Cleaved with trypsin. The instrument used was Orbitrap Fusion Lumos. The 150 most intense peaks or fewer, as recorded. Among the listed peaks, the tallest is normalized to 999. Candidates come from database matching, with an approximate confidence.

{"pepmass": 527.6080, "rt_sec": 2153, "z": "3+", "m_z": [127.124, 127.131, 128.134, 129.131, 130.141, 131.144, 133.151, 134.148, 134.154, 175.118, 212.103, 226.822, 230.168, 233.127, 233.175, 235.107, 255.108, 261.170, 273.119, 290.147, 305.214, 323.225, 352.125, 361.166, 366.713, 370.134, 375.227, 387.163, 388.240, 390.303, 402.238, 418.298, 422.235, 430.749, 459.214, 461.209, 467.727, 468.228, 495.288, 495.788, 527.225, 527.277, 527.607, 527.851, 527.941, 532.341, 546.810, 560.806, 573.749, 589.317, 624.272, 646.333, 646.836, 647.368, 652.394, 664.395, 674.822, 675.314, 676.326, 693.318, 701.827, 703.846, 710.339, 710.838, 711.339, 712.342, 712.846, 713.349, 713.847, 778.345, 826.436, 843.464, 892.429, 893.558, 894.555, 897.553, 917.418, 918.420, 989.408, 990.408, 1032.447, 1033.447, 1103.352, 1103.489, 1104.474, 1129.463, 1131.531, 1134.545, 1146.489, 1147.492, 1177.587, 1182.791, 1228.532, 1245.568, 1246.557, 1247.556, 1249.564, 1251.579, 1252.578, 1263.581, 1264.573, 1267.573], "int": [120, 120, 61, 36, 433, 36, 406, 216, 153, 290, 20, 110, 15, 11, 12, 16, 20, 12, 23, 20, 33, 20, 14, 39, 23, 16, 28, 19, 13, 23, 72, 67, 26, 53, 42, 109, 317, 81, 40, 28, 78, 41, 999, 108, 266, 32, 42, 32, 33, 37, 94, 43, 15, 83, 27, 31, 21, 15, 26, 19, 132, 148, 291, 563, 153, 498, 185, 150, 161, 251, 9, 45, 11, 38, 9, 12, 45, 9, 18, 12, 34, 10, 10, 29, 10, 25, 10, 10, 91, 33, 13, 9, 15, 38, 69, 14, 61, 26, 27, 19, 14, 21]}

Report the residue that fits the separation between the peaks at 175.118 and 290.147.
Delta = 115.029; match: aspartate (D) (residue mass 115.027).

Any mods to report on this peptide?
Yes. The peptide carries the following: a TMTpro tag on the N-terminus.

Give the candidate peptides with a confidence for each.
1. [+304.2071]-INDRGPYGNDR (confidence 0.99)

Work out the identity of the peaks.
reporter ion (127.124); reporter ion (127.131); reporter ion (128.134); reporter ion (129.131); reporter ion (130.141); reporter ion (131.144); reporter ion (133.151); reporter ion (134.148); reporter ion (134.154); y1+ (175.118); y2-NH3+ (273.119); y2+ (290.147); cleaved tag (305.214); y6++ (361.166); y3-NH3+ (387.163); a1+ (390.303); b4++ (402.238); b1+ (418.298); b5-NH3++ (422.235); b5++ (430.749); y8-NH3++ (459.214); y4+ (461.209); y8++ (467.727); y8++ isotope (468.228); parent+++ (527.607); parent+++ isotope (527.941); b2+ (532.341); b7++ (560.806); y10-NH3++ (573.749); b8++ (589.317); y5+ (624.272); b9++ (646.333); b9++ isotope (646.836); b3+ (647.368); b10++ (703.846); y7+ (778.345); b5-NH3+ (843.464); y8-NH3+ (917.418); y8-NH3+ isotope (918.420); y9-NH3+ (1032.447); y9-NH3+ isotope (1033.447); y10-NH3+ (1146.489); y10-NH3+ isotope (1147.492)

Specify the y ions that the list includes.
y1, y2, y4, y5, y6, y7 and y8.

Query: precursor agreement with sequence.
Calc. m/z 527.6082, error -0.4 ppm.

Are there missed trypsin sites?
Yes: after R4 (1 in all).